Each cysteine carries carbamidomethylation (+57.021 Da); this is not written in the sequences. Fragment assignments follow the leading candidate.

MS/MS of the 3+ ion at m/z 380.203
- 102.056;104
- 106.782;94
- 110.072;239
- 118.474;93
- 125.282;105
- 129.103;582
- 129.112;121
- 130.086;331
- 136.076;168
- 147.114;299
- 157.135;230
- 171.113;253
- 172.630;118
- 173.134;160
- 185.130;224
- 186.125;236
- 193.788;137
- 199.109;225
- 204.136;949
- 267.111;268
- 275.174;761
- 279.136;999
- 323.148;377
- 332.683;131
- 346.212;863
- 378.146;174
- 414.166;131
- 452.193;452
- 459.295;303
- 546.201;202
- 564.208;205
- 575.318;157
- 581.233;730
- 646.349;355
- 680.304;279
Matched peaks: 147.114 = y1, 204.136 = y2, 275.174 = y3, 346.212 = y4, 459.295 = y5, 323.148 = b3, 452.193 = b4, 581.233 = b5, 680.304 = b6, 129.103 = y1-H2O, 130.086 = y1-NH3, 186.125 = y2-H2O, 564.208 = b5-NH3, 157.135 = int(LA-CO), 185.130 = int(LA), 267.111 = int(HE), 102.056 = imm. E, 110.072 = imm. H
Putative peptide: ANHEEVLAAGK
Match confidence: very strong
Elemental formula: C48H79N15O17
Calculated monoisotopic mass: 1137.5778 Da
Explained intensity: 67%
Backbone bonds with an ion: 8 of 10
Taxon: Homo sapiens
Residues the ladder does not order: A1-H3

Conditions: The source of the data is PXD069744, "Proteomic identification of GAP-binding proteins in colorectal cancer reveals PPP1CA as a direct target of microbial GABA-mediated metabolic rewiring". The biological source of the sample is Homo sapiens. Sample conditions: strain: RKO; material: cell lysate; health: colorectal cancer; treatment: glyceraldehyde 3-phosphate. Protease: trypsin. MS instrument: Orbitrap Fusion Lumos | fragmentation: HCD.